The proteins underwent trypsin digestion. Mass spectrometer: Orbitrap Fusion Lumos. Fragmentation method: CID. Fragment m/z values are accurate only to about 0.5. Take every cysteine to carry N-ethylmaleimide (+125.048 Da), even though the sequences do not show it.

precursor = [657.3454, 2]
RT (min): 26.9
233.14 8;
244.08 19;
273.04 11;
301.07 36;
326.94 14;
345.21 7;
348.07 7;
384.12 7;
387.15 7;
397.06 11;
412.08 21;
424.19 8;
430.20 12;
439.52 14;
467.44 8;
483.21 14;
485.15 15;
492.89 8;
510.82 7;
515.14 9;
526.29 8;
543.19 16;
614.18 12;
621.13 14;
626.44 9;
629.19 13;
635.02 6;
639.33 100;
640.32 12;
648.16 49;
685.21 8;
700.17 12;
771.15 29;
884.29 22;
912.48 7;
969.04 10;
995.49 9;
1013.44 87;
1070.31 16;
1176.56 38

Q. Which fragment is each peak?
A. y2 +PK 244.08; y3 +T 345.21; y5 +IG 515.14; y6 +N 629.19; y7 +A 700.17; y8 +A 771.15; y9 +L 884.29; y10 +E 1013.44; y11 +Y 1176.56; b2 +HY 301.07; b3 +E 430.20; b4 +L 543.19; b5 +A 614.18; b6 +A 685.21; b8 +NI 912.48; b9^2 +G 485.15; b10 +T 1070.31; y3-H2O 326.94; y4-H2O 384.12; y10-H2O 995.49; b3-H2O 412.08; a2 273.04; parent-H2O^2 648.16

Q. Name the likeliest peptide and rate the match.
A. HYELAANIGTPK (99%)

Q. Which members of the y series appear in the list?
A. y2, y3, y5, y6, y7, y8, y9, y10 and y11.